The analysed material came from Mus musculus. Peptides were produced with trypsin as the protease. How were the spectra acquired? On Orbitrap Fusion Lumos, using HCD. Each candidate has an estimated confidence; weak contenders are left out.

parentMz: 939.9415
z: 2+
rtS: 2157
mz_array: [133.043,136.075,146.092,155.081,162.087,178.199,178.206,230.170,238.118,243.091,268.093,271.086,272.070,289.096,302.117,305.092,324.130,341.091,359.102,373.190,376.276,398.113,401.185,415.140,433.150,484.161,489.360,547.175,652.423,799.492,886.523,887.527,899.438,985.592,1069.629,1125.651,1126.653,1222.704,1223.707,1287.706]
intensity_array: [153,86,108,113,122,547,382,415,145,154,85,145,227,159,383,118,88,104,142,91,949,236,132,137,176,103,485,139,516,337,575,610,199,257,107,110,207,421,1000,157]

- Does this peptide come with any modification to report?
  Yes - carbamidomethylation on C2, carbamidomethylation on C5, oxidation on M8 and a TMT 6/10/11-plex tag on K14.

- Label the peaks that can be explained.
  376.28 = y1 +K[TMT6plex], 489.36 = y2 +I, 652.42 = y3 +Y, 799.49 = y4 +F, 886.52 = y5 +S, 985.59 = y6 +V, 289.10 = b2 +QC[Carbamidomethyl], 433.15 = b4 +SG, 1125.65 = y8-CH4SO, 1222.70 = y9-CH4SO, 271.09 = b2-H2O, 272.07 = b2-NH3, 359.10 = b3-NH3, 415.14 = b4-H2O, 302.12 = int(PGM[Oxidation]), 305.09 = int(C[Carbamidomethyl]SG), 401.19 = int(PGM[Oxidation]V), 133.04 = Imm-C(cam), 136.08 = Imm-Y, 230.17 = whole tag, 887.53 = y5 isotope

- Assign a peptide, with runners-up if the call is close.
  * QC[Carbamidomethyl]SGC[Carbamidomethyl]PGM[Oxidation]VSFYIK[TMT6plex], probable
* QC[Carbamidomethyl]SGC[Carbamidomethyl]P[Oxidation]GMVSFYIK[TMT6plex], outside chance